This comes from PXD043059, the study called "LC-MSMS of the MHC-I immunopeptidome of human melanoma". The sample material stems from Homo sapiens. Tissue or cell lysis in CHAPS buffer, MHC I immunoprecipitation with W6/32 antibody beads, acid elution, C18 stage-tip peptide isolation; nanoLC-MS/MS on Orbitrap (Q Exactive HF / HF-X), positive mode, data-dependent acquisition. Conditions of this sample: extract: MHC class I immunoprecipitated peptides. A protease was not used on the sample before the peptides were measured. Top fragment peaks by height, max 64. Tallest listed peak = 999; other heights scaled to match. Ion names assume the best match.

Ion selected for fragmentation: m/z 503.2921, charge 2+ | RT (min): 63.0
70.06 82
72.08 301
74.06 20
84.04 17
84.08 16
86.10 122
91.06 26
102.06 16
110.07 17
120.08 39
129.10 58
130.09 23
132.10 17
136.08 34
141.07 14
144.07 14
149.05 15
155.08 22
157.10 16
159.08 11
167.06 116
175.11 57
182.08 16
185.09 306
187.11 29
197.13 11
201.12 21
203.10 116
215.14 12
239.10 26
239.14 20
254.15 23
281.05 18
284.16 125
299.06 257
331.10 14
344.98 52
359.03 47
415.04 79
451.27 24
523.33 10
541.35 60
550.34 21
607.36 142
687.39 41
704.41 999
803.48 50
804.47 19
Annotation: {"y(1)": 182.08, "y(3)": 451.27, "y(4)": 550.34, "y(5)": 607.36, "y(6)": 704.41, "y(7)": 803.48, "b(2)": 203.10, "y(6)-NH3": 687.39, "b(2)-H2O": 185.09, "b(3)-H2O": 284.16, "a(1)": 74.06, "a(2)": 175.11, "internal-GV-CO": 129.10, "internal-PG": 155.08, "internal-GV": 157.10, "internal-VP": 197.13, "internal-TV": 201.12, "internal-VPG": 254.15, "internal-PGVIR": 523.33, "imm P": 70.06, "imm V": 72.08, "imm L/I": 86.10, "imm Y": 136.08}
Best candidate: TTVPGVIRY
Probability correct: 99%
Competing matches: none close
Modifications: none | Formula: C46H76N12O13 | Precursor error: +4.1 ppm | Share of listed intensity explained: 73% | Backbone bonds with an ion: 6 of 8 | Source protein: Developmentally-regulated GTP-binding protein 1 (DRG1, Q9Y295) | Residues: 100-108 | Organism: Homo sapiens | Measured neutral mass: 1004.570 Da | Order taken from the database: I7-R8